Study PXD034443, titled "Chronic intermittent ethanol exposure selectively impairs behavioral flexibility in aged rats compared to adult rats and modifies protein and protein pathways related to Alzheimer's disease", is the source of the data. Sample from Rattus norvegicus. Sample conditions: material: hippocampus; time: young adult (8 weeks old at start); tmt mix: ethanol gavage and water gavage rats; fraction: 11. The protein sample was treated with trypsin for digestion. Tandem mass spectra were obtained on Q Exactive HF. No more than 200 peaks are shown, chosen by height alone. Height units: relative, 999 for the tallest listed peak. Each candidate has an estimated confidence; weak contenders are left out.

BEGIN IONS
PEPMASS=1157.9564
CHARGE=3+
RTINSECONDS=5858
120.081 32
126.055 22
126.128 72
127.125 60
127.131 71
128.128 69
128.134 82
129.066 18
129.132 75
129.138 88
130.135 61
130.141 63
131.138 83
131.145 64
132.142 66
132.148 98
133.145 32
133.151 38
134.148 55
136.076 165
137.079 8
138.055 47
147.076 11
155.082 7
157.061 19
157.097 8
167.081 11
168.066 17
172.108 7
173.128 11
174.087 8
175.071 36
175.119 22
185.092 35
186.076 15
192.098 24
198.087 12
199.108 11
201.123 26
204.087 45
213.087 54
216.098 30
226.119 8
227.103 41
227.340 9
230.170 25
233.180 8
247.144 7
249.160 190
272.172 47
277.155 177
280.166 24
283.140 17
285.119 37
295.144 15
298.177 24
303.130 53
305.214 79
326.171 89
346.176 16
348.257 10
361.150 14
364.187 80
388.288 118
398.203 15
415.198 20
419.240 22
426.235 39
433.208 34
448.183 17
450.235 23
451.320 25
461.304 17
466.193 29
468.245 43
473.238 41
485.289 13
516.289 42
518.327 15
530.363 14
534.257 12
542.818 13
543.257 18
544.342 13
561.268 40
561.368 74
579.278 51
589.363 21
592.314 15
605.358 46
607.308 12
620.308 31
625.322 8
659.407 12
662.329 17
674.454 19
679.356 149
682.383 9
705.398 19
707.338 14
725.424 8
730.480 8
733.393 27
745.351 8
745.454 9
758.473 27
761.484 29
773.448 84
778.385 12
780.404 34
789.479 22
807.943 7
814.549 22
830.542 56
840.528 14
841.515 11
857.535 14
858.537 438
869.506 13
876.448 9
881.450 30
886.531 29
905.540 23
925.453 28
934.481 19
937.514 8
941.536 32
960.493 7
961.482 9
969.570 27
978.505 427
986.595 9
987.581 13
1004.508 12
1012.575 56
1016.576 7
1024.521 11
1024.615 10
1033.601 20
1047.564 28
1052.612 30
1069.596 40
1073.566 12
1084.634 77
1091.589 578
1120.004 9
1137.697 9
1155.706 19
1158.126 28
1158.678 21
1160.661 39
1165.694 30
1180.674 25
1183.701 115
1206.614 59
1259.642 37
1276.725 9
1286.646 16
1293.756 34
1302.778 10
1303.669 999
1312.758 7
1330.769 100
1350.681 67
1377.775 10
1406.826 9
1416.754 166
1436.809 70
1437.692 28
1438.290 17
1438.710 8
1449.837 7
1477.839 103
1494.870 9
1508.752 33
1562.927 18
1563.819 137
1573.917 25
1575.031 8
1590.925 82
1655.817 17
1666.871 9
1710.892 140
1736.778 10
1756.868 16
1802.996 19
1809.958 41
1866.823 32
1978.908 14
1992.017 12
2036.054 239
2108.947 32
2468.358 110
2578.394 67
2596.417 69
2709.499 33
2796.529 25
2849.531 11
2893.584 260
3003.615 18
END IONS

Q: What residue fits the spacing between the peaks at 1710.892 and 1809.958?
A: Gap of 99.066 observed, consistent with residue mass 99.068 for valine (V).

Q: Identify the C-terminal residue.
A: Residue: arginine (R).

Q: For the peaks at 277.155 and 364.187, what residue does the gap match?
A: A gap of 87.032 fits serine (S), residue mass 87.032.

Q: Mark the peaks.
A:
| m/z | ion |
|---|---|
| 175.119 | y1 +R |
| 272.172 | y2 +P |
| 419.240 | y3 +F |
| 679.356 | y5 +PY |
| 780.404 | y6 +T |
| 881.450 | y7 +T |
| 978.505 | y8 +P |
| 1091.589 | y9 +L |
| 1206.614 | y10 +D |
| 1303.669 | y11 +P |
| 1416.754 | y12 +L |
| 1563.819 | y13 +F |
| 1710.892 | y14 +F |
| 1809.958 | y15 +V |
| 2036.054 | y17 +PE |
| 2468.358 | y18 +K[+304.2071] |
| 2596.417 | y19 +Q |
| 2709.499 | y20 +I |
| 2796.529 | y21 +S |
| 2893.584 | y22 +P |
| 277.155 | b2 +YL |
| 364.187 | b3 +S |
| 579.278 | b5 +SQ |
| 876.448 | b8 +PSI |
| 1004.508 | b9 +Q |
| 1436.809 | b10 +K[+304.2071] |
| 283.140 | y4-NH3++ |
| 662.329 | y5-NH3 |
| 960.493 | y8-H2O |
| 961.482 | y8-NH3 |
| 1286.646 | y11-NH3 |
| 2578.394 | y19-H2O |
| 1438.290 | y22-H2O++ |
| 3003.615 | y23-H2O |
| 346.176 | b3-H2O |
| 433.208 | b4-H2O |
| 561.268 | b5-H2O |
| 745.351 | b7-H2O |
| 249.160 | a2 |
| 147.076 | int SS-CO |
| 157.061 | int SS-H2O |
| 157.097 | int PS-CO |
| 167.081 | int PS-H2O |
| 173.128 | int LS-CO |
| 175.071 | int SS |
| 185.092 | int PS |
| 198.087 | int SQ-H2O |
| 199.108 | int PT |
| 201.123 | int LS |
| 213.087 | int PD |
| 216.098 | int SQ |
| 226.119 | int QP |
| 227.103 | int PE |
| 247.144 | int VF |
| 280.166 | int PSI-H2O |
| 285.119 | int SSQ-H2O |
| 295.144 | int FF |
| 298.177 | int PSI |
| 303.130 | int SSQ |
| 326.171 | int PEV |
| 426.235 | int QPSI |
| 473.238 | int PEVF |
| 530.363 | int K[+304.2071]P |
| 561.368 | int QK[+304.2071] |
| 620.308 | int PEVFF |
| 625.322 | int PDLPTT |
| 659.407 | int K[+304.2071]PE |
| 674.454 | int IQK[+304.2071] |
| 707.338 | int PTTPYF |
| 733.393 | int PEVFFL |
| 758.473 | int K[+304.2071]PEV |
| 761.484 | int SIQK[+304.2071] |
| 858.537 | int PSIQK[+304.2071] |
| 120.081 | F immonium |
| 136.076 | Y immonium |
| 305.214 | intact tag |
| 126.128 | reporter |
| 127.125 | reporter |
| 127.131 | reporter |
| 128.128 | reporter |
| 128.134 | reporter |
| 129.132 | reporter |
| 129.138 | reporter |
| 130.135 | reporter |
| 130.141 | reporter |
| 131.138 | reporter |
| 131.145 | reporter |
| 132.142 | reporter |
| 132.148 | reporter |
| 133.145 | reporter |
| 133.151 | reporter |
| 134.148 | reporter |
| 137.079 | Y immonium M+1 |

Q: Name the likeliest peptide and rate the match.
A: YLSSQPSIQK[+304.2071]PEVFFLPDLPTTPYFPR (firm, 99%)

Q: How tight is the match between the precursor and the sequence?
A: The calculated m/z equals 1157.9556; accordingly, the error equals +0.7 ppm.